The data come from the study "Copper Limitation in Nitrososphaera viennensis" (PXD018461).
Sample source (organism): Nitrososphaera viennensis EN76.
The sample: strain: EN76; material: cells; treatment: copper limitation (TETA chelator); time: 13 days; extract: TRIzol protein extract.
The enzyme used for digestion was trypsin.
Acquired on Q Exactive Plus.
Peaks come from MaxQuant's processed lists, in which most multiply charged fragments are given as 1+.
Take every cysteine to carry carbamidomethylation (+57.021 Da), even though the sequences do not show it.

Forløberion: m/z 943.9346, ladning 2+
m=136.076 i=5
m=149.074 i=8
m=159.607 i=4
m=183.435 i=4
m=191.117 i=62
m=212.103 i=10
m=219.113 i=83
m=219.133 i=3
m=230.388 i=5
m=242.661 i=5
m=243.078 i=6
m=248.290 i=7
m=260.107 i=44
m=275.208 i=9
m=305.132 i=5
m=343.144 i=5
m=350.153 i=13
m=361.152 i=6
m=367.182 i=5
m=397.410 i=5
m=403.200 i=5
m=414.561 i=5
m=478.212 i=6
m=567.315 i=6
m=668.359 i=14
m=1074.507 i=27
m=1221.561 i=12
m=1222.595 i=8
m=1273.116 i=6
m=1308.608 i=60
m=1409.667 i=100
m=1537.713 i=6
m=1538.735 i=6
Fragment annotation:
ion	m/z
y2 +KK	275.208
y4 +YE	567.315
y5 +T	668.359
y8 +YNE	1074.507
y9 +F	1221.561
y10 +S	1308.608
y11 +T	1409.667
y12 +Q	1537.713
b2 +AF	219.113
b3 +M	350.153
b4 +Q	478.212
a2	191.117
MQ internal	260.107
MQT-H2O internal	343.144
MQT internal	361.152
imm Y	136.076
Peptide call: AFMQTSFYNETYEKK
Assignment confidence: 0.99
Chemical formula: C86H123N19O27S
Theoretical neutral mass: 1885.8557 Da
Error: -0.5 ppm
Backbone bonds with an ion: 9 of 14
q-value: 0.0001
Protein's organism: Nitrososphaera viennensis
Observed mass: 1885.855 Da